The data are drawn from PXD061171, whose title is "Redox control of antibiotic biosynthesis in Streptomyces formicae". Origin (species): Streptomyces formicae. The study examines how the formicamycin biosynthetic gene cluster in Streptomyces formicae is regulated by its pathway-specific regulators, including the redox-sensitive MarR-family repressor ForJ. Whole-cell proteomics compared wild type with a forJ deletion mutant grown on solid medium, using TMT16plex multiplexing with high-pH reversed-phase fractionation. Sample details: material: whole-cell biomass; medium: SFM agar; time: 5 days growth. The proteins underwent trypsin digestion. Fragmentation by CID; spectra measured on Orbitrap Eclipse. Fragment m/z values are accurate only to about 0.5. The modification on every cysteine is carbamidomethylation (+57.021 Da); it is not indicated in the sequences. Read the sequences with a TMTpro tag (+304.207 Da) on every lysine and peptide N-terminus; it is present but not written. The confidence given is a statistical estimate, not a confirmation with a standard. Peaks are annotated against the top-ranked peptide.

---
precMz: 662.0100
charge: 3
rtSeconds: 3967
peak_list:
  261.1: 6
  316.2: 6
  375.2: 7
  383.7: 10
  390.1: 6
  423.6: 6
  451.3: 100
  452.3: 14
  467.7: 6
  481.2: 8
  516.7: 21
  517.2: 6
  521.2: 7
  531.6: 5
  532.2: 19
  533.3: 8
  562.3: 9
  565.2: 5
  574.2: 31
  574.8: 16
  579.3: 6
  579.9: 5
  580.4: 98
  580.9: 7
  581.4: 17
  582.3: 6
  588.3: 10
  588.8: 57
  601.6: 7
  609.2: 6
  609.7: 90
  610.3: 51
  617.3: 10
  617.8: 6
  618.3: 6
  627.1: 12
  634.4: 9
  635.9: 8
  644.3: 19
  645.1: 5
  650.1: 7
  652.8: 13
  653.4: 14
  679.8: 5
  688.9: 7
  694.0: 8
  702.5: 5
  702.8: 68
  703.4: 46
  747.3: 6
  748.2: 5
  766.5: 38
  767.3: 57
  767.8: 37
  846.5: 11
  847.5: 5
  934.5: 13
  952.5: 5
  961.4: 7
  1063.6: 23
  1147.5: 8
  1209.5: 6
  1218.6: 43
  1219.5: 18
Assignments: y1 +K (451.3); y2 +E (580.4); y3 +W (766.5); y3(2+) (383.7); y5 +DA (952.5); b2 +DT (521.2); b4 +PE (747.3); b5 +V (846.5); b6 +D (961.4); b6(2+) (481.2); b7(2+) +A (516.7); b8 +D (1147.5); b8(2+) (574.2); b9 +A (1218.6); b9(2+) (609.7); b10(2+) +W (702.8); b11(2+) +E (767.3); y2-H2O (562.3); y5-H2O (934.5); b8-H2O(2+) (565.2); b10-H2O(2+) (694.0); y1+i (452.3); b5+i (847.5); b9+i (1219.5)
Peptide call: DTPEVDADAWEK
Conf.: confident
Runners-up: -
Molecular formula: C75[13C]14H136N16[15N]4O30
Monoisotopic mass: 1983.0082 Da
Mass error: -0.0 ppm
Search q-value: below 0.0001
Protein's organism: Streptomyces formicae
Precursor neutral mass: 1983.008 Da
Residues whose order the peaks leave open: D1-T2, P3-E4